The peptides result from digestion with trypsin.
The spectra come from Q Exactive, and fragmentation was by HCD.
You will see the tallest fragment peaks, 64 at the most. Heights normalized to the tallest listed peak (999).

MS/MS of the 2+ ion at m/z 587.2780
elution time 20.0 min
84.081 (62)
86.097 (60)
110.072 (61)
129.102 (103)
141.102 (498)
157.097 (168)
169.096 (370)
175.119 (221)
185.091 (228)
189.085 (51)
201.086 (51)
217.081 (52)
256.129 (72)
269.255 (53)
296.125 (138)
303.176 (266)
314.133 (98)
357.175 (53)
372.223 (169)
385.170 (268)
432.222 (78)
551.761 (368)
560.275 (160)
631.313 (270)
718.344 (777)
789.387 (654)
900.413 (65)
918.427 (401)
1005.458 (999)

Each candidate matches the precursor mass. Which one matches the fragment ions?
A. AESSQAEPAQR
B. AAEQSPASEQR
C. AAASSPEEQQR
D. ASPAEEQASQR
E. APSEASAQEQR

The answer is E.

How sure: 99%
Labelled peaks:
141.102	a2
157.097	PS-CO internal
169.096	b2
175.119	y1
185.091	PS internal
189.085	SE-CO internal
201.086	EA internal
217.081	SE internal
256.129	b3
296.125	PSE-H2O internal
303.176	y2
314.133	PSE internal
357.175	a4
385.170	b4
432.222	y3
551.761	y10++
560.275	y4
631.313	y5
718.344	y6
789.387	y7
900.413	y8-H2O
918.427	y8
1005.458	y9